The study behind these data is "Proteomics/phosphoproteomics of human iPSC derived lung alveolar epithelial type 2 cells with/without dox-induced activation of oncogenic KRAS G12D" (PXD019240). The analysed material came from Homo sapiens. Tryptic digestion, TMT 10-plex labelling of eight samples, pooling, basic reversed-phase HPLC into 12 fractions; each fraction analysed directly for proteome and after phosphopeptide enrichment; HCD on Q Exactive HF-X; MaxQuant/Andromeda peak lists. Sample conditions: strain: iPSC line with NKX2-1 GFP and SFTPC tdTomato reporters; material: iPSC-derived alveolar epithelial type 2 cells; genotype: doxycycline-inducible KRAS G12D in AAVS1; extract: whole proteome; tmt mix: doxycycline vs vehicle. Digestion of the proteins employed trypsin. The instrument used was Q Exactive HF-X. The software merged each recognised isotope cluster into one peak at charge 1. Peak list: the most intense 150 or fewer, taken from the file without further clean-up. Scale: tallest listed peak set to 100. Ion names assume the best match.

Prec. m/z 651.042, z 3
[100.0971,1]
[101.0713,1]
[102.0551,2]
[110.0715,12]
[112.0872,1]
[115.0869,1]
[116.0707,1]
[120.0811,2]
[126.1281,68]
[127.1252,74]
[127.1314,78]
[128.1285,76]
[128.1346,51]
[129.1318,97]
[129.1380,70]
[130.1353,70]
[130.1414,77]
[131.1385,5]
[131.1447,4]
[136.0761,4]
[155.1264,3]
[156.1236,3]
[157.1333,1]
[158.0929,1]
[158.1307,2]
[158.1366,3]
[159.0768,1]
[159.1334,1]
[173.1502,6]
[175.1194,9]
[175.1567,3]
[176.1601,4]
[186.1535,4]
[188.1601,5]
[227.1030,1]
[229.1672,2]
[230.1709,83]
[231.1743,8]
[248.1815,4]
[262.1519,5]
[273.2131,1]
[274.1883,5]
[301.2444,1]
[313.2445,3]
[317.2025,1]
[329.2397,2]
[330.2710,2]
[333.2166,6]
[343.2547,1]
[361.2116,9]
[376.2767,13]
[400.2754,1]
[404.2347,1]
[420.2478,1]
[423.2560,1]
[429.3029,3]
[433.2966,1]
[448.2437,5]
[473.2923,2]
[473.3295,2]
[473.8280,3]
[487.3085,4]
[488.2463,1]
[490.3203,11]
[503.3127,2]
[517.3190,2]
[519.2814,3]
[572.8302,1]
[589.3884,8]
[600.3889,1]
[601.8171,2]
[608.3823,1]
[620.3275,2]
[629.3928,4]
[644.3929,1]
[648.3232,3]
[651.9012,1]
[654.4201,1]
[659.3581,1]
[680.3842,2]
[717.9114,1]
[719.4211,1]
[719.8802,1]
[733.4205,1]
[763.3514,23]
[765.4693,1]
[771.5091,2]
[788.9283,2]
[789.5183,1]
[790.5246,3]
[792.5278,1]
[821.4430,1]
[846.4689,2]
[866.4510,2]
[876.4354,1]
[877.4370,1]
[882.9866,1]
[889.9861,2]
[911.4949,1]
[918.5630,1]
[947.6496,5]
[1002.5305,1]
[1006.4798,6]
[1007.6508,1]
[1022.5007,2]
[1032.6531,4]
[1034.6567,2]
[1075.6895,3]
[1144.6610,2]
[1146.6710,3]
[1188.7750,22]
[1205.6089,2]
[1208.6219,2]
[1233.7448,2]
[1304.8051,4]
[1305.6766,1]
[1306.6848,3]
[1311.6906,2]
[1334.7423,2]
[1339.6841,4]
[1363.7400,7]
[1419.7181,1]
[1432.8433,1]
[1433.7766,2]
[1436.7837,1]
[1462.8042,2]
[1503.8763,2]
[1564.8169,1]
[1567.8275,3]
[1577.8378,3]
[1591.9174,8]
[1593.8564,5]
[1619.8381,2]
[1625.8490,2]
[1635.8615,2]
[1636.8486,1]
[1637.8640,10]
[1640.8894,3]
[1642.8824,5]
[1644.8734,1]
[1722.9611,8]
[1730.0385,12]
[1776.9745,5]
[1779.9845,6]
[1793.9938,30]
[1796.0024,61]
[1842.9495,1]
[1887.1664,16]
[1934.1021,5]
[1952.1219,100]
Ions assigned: 376.2767 y1 +K[+229.1629], 490.3203 y2 +N, 589.3884 y3 +V, 473.8280 y4^2+ +K[+229.1629], 1075.6895 y5 +E, 1188.7750 y6 +I, 1432.8433 y8 +ED, 1503.8763 y9 +A, 361.2116 b1 +[+229.1629]-M, 448.2437 b2 +S, 519.2814 b3 +A, 648.3232 b4 +E, 763.3514 b5 +D, 876.4354 b6 +I, 473.2923 y2-NH3, 333.2166 a1, 420.2478 a2, 620.3275 a4, 102.0551 imm(E), 230.1709 whole tag, 126.1281 reporter ion, 127.1252 reporter ion, 127.1314 reporter ion, 128.1285 reporter ion, 128.1346 reporter ion, 129.1318 reporter ion, 129.1380 reporter ion, 130.1353 reporter ion, 130.1414 reporter ion, 131.1385 reporter ion, 131.1447 reporter ion, 231.1743 whole tag isotope
Proposed peptides:
  [+229.1629]-MSAEDIEK[+229.1629]VNK[+229.1629] (confidence 99%)
Intensity explained: 63%; Bonds covered: 10 of 10; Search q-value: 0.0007; Precursor neutral mass: 1950.104 Da